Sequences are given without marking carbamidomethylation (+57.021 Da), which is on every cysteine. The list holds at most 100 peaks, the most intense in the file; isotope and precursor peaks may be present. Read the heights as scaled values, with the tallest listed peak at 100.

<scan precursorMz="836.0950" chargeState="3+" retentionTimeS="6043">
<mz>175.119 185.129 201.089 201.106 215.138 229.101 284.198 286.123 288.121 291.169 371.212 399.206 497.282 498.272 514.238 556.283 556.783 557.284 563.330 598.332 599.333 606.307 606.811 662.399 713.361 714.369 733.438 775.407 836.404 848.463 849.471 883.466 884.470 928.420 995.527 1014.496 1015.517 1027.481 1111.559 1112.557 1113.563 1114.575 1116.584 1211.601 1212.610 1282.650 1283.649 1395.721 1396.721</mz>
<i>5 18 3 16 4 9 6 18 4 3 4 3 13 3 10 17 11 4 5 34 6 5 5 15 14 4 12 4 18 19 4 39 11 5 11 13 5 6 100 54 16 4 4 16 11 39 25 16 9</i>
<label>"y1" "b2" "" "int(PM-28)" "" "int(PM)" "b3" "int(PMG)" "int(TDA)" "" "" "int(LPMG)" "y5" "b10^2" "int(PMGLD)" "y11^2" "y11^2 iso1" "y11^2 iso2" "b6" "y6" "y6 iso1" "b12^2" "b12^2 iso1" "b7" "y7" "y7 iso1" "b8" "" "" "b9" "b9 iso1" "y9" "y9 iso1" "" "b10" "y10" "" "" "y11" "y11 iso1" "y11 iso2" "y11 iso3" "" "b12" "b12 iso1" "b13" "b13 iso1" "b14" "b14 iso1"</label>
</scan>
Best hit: AIVAAHVADFTDALPMGLDTPAGPR [secure, 99%]
Modified residues: none
Elemental formula: C111H176N30O34S
Monoisotopic mass: 2505.2686 Da
Share of listed intensity explained: 92%
Order not fixed by the main ion series: A1-I2, A4-H6, T11-D12, G17-L18, P21-P24

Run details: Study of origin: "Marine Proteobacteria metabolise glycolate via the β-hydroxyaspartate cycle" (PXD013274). The sample was taken from Paracoccus denitrificans PD1222. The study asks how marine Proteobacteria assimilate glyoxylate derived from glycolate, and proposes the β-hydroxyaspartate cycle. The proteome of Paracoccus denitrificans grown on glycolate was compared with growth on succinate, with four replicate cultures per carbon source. The sample: strain: PD1222; material: cells; time: mid-exponential phase; extract: SDS lysate, tryptic peptides (SP3). The sample was digested using trypsin. Instrument used: Q Exactive.